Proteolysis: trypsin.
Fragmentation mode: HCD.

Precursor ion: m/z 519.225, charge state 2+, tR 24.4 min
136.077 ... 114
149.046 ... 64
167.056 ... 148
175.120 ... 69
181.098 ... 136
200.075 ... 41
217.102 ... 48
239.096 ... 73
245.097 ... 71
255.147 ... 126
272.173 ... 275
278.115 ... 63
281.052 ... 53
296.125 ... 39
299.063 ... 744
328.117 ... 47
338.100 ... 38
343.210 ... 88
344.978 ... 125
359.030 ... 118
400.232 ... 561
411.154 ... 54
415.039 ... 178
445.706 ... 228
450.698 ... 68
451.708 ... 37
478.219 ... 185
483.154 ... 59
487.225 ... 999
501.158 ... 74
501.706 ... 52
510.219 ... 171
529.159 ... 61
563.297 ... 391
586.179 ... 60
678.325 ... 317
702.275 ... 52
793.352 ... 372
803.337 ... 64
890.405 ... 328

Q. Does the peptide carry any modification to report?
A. Affirmative: oxidation on M1.

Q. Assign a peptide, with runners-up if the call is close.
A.
1) M(ox)PDDYGAPR (confidence 99%)

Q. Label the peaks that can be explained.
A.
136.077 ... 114 Y immonium
149.046 ... 64 ?
167.056 ... 148 ?
175.120 ... 69 y1
181.098 ... 136 b2-CH4SO
200.075 ... 41 ?
217.102 ... 48 a2
239.096 ... 73 ?
245.097 ... 71 b2
255.147 ... 126 y2-NH3
272.173 ... 275 y2
278.115 ... 63 ?
281.052 ... 53 ?
296.125 ... 39 b3-CH4SO
299.063 ... 744 ?
328.117 ... 47 internal PDD
338.100 ... 38 ?
343.210 ... 88 y3
344.978 ... 125 ?
359.030 ... 118 ?
400.232 ... 561 y4
411.154 ... 54 b4-CH4SO
415.039 ... 178 ?
445.706 ... 228 y8^2+
450.698 ... 68 ?
451.708 ... 37 ?
478.219 ... 185 ?
483.154 ... 59 ?
487.225 ... 999 parent-CH4SO^2+
501.158 ... 74 ?
501.706 ... 52 ?
510.219 ... 171 parent-H2O^2+
529.159 ... 61 ?
563.297 ... 391 y5
586.179 ... 60 ?
678.325 ... 317 y6
702.275 ... 52 b7-CH4SO
793.352 ... 372 y7
803.337 ... 64 ?
890.405 ... 328 y8

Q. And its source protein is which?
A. rRNA-processing protein FCF1 homolog (FCF1, Q9Y324), residues 189 to 197.

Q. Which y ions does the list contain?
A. y1, y2, y3, y4, y5, y6, y7 and y8.

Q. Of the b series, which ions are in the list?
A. b2.